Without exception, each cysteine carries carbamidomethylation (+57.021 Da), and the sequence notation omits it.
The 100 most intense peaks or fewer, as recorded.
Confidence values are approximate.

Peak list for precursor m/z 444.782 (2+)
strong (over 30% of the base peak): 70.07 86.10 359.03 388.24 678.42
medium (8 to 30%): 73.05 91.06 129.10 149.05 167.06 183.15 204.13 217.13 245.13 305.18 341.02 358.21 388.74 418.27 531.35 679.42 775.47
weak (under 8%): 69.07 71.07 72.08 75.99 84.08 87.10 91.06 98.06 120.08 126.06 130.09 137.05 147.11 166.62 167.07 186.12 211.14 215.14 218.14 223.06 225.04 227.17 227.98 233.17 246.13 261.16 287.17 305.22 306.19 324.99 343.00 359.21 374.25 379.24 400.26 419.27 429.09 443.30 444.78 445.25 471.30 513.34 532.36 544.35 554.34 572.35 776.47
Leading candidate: IPFLLTGK, very high
PTMs: none
Formula: C44H73N9O10
Calculated mass: 887.5480 Da
Cleavages seen: 7 of 7
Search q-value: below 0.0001
Precursor neutral mass: 887.549 Da
Order not shown by the fragments: none
Peak annotations:
- imm P, 70.07
- imm P iso1, 71.07
- imm K-NH3, 84.08
- imm L/I, 86.10
- imm L/I iso1, 87.10
- imm F, 120.08
- y1-H2O+, 129.10
- y1-NH3+, 130.09
- y1+, 147.11
- a2+, 183.15
- y2-H2O+, 186.12
- y2+, 204.13
- b2+, 211.14
- LT internal, 215.14
- PF-CO internal, 217.13
- PF-CO internal iso1, 218.14
- LL internal, 227.17
- FL-CO internal, 233.17
- PF internal, 245.13
- PF internal iso1, 246.13
- FL internal, 261.16
- y3-H2O+, 287.17
- y3+, 305.18
- y3+ iso1, 306.19
- b3+, 358.21
- b3+ iso1, 359.21
- FLL internal, 374.25
- y7-H2O++, 379.24
- y7++, 388.24
- y7++ iso1, 388.74
- y4-H2O+, 400.26
- y4+, 418.27
- y4+ iso1, 419.27
- a4+, 443.30
- p++, 444.78
- b4+, 471.30
- y5-H2O+, 513.34
- y5+, 531.35
- y5+ iso1, 532.36
- PFLLT internal, 572.35
- y6+, 678.42
- y6+ iso1, 679.42
- y7+, 775.47
- y7+ iso1, 776.47

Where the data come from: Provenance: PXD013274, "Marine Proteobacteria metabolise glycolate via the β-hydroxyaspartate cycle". The specimen is from Paracoccus denitrificans PD1222. The sample: strain: PD1222; material: cells; time: mid-exponential phase; extract: SDS lysate, tryptic peptides (SP3). enzyme=trypsin. Instrument | Q Exactive.